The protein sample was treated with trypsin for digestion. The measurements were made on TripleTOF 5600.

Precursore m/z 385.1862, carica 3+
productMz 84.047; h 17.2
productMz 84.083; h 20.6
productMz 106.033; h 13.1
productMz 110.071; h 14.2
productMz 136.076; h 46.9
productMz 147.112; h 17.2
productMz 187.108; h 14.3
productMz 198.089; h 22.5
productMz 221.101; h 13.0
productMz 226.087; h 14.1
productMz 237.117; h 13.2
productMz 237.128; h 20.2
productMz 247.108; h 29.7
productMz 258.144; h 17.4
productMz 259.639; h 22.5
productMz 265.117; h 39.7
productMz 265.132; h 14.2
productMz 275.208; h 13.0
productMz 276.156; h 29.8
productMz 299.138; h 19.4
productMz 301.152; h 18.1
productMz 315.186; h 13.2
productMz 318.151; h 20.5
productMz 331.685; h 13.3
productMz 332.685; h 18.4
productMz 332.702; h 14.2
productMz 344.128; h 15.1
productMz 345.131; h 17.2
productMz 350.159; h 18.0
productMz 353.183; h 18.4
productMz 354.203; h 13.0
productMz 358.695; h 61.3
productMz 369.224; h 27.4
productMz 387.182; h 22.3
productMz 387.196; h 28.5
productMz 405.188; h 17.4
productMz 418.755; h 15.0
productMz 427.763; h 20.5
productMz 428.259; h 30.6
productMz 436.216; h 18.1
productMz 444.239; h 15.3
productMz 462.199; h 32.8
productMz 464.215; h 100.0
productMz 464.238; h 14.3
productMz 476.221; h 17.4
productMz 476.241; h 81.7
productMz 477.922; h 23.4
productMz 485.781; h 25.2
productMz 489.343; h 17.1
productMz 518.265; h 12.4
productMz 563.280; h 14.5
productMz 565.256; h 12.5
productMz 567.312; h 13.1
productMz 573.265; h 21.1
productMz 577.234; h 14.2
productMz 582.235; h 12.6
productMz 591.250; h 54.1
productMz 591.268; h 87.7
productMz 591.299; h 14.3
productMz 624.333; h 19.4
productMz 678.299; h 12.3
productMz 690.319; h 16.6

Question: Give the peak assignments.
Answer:
mz,ion
136.076,immonium Y
147.112,y1
237.128,a2
247.108,b2-H2O
258.144,y2-H2O
265.117,b2
276.156,y2
301.152,int TAQ
318.151,b3-H2O
387.182,y3-H2O
436.216,y8-H2O^2
464.215,b4
476.241,y4
563.280,b5
591.268,y5
678.299,b6
690.319,y6

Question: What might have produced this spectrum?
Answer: YTAQVDAEEK
Assignment confidence: 90%

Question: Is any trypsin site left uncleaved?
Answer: No site was missed.

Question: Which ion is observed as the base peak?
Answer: m/z 464.215, ion b4, the first 4 residues (YTAQ), charge 1+.

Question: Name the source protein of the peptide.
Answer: ATP synthase peripheral stalk subunit d, mitochondrial (ATP5PD, O75947), residues 86 to 95.

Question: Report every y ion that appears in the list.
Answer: y1, y2, y4, y5 and y6.